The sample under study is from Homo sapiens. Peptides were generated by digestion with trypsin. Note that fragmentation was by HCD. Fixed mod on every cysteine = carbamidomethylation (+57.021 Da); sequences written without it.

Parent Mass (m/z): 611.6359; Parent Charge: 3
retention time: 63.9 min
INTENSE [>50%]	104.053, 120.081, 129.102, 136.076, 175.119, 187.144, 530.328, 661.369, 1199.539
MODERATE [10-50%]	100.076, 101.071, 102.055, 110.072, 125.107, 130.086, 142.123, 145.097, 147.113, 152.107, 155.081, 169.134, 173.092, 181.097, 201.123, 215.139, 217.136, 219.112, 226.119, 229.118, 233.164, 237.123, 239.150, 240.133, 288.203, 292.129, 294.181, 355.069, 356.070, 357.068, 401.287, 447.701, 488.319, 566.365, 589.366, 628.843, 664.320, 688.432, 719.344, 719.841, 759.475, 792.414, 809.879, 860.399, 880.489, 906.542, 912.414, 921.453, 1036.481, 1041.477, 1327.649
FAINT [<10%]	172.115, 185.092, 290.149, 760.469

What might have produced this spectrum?
LTYQKYDEMMELLR, probability 99%

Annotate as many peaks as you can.
imm(Y) 136.076
y5 661.369
a2 187.144
imm(M) 104.053
y1 175.119
y4 530.328
y9 1199.539
y3 401.287
b2 215.139
y6 792.414
y10 2+ 664.320
y8 1036.481
YQ internal 292.129
y11-NH3 2+ 719.841
imm(Q) 101.071
y10 1327.649
y7 921.453
y2 288.203
y11-H2O 2+ 719.344
y12 2+ 809.879
y13 2+ 860.399
imm(E) 102.055
b8 1041.477

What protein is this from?
Dynein axonemal heavy chain 17 (DNAH17, Q9UFH2), residues 621 to 634.

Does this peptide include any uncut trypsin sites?
1 (after K5).